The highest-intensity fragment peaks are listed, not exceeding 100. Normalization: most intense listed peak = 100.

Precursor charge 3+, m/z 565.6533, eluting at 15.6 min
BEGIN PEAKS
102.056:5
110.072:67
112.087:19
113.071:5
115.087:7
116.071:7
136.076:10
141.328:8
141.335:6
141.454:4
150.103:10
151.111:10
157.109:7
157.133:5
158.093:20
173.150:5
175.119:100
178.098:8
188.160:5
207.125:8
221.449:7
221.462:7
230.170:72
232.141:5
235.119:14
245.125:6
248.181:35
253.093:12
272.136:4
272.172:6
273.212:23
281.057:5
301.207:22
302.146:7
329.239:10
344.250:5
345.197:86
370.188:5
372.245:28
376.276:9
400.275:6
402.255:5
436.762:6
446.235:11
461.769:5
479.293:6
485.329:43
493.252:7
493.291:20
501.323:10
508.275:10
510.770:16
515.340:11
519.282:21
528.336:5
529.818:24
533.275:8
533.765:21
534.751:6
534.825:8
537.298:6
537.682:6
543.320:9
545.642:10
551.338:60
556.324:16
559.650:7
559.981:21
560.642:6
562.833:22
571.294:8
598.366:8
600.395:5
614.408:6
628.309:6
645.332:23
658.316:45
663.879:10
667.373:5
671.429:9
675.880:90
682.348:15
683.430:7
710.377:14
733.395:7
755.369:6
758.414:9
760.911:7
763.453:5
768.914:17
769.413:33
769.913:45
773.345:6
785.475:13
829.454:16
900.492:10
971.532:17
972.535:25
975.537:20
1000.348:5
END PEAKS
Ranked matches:
  [+229.1629]-DPEGK[+229.1629]PLMHGR	0.99
Error: +2.4 ppm | Neutral mass: 1693.938 Da
Identified fragments:
mz,ion
175.119,y1
675.880,y10^2+
345.197,b1
230.170,whole tag
110.072,imm H
562.833,y8^2+
559.981,parent-NH3^3+
493.291,b5^2+
158.093,y1-NH3
112.087,imm R-NH3
710.377,y6
663.879,b8^2+
571.294,b3
157.109,y1-H2O
559.650,parent-H2O^3+
628.309,b4
232.141,y2
102.056,imm E
667.373,y10-NH3^2+

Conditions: Species sampled: Oceanidesulfovibrio marinus. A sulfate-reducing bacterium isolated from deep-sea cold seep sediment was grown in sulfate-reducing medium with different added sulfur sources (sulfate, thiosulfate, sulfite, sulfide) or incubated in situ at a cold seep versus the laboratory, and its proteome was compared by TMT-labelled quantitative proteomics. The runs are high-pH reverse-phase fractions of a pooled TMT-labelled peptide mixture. Experimental condition: run type: fraction series; strain: CS1; material: cells. The peptides come from proteins digested with trypsin. Data were collected with HCD fragmentation on Q Exactive Plus.